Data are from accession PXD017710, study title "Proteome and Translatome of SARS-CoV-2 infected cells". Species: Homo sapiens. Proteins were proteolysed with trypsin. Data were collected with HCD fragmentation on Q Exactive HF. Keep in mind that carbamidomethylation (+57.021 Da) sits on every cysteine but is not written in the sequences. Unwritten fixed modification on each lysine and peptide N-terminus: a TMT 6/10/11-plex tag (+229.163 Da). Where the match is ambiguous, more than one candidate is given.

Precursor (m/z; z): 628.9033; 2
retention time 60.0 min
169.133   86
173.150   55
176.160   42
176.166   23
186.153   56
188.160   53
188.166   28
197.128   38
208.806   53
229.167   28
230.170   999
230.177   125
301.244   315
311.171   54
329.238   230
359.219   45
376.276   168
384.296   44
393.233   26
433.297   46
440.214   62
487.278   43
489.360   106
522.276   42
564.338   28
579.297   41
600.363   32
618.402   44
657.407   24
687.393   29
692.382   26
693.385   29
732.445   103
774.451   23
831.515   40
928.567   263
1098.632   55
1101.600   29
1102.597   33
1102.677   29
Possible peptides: {"VPVNELK": "99%"}
Mods: only the fixed ones | Precursor error: +1.2 ppm | Matched intensity: 66% | Backbone bonds with an ion: 6 of 6 | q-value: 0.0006 | Protein match: Large ribosomal subunit protein bL19m (MRPL19, P49406) | Location: 215-221 | Species: Homo sapiens | Stretches of unproven order: none
Labelled peaks: 230.170 intact tag, 301.244 a1, 311.171 internal PVN, 329.238 b1, 376.276 y1, 440.214 internal PVNE, 489.360 y2, 618.402 y3, 732.445 y4, 831.515 y5, 928.567 y6